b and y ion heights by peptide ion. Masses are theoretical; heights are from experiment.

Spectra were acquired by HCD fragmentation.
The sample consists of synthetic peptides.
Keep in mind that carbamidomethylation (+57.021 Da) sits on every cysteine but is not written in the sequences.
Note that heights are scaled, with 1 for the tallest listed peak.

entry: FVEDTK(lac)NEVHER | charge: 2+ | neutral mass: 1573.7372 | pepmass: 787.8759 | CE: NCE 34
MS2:
[1328.608,1.00] y10+
[175.119,0.59] y1+
[783.374,0.56] y6+
[1199.565,0.53] y9+
[441.220,0.49] y3+
[983.490,0.46] y7+
[1084.538,0.45] y8+
[247.144,0.44] b2+
[540.289,0.28] y4+
[304.162,0.27] y2+
[669.331,0.18] y5+
[664.807,0.15] y10++
[542.773,0.11] y8++
[600.286,0.09] y9++
[1427.676,0.09] y11+
[376.187,0.07] b3+
[492.249,0.06] y7++
[714.342,0.05] y11++
[491.214,0.05] b4+
[1035.463,0.03] b8+
[1271.590,0.03] b10+

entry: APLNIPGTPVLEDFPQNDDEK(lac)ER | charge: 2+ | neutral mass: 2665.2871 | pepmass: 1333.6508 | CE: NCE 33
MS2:
[396.224,1.00] b4+
[1202.528,0.70] y9+
[1349.597,0.62] y10+
[509.308,0.44] b5+
[1902.872,0.33] y15+
[175.119,0.24] y1+
[633.320,0.23] y4+
[169.097,0.20] b2+
[1079.500,0.20] y18++
[748.347,0.19] y5+
[1464.624,0.16] y11+
[282.181,0.12] b3+
[1593.666,0.11] y12+
[1706.750,0.10] y13+
[764.430,0.09] b8+
[504.278,0.09] y3+
[304.162,0.05] y2+

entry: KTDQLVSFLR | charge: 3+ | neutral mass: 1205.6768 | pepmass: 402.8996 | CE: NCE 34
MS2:
[175.119,1.00] y1+
[522.303,0.98] y4+
[288.203,0.37] y2+
[621.372,0.20] y5+
[586.320,0.14] b5+
[473.235,0.14] b4+
[435.271,0.10] y3+
[345.177,0.07] b3+

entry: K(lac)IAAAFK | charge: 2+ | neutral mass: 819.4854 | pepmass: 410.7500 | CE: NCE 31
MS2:
[147.113,1.00] y1+
[507.293,0.34] y5+
[365.218,0.13] y3+
[620.377,0.13] y6+
[294.181,0.12] y2+
[436.255,0.06] y4+
[385.245,0.05] b3+
[314.207,0.04] b2+
[527.319,0.03] b5+
[456.282,0.02] b4+
[254.150,0.02] y5++
[310.692,0.01] y6++